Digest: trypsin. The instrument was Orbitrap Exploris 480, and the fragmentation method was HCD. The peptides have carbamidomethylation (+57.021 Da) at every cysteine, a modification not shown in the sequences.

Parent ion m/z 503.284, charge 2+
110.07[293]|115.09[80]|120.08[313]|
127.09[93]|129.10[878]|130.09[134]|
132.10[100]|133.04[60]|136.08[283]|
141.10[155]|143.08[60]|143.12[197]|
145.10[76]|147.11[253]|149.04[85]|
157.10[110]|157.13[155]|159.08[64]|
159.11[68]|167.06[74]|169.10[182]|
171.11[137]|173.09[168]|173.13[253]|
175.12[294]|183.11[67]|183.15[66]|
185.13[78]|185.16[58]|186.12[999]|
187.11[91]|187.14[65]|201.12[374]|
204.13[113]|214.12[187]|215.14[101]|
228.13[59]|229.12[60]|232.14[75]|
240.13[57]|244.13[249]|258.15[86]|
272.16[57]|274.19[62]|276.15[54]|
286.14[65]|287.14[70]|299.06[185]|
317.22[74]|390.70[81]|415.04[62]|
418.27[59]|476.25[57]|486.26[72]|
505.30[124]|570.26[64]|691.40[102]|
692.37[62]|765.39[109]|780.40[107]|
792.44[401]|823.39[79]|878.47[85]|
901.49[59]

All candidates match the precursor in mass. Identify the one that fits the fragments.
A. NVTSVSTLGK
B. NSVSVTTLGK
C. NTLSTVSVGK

(A)
How many b and y ions does each candidate match? 8 for A, 4 for B and 2 for C.

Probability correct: 99%
Explained peaks:
* 129.10 = y1-H2O
* 130.09 = y1-NH3
* 147.11 = y1
* 186.12 = a2
* 187.11 = y2-NH3
* 204.13 = y2
* 214.12 = b2
* 272.16 = int. TLG
* 317.22 = y3
* 418.27 = y4
* 505.30 = y5
* 691.40 = y7
* 792.44 = y8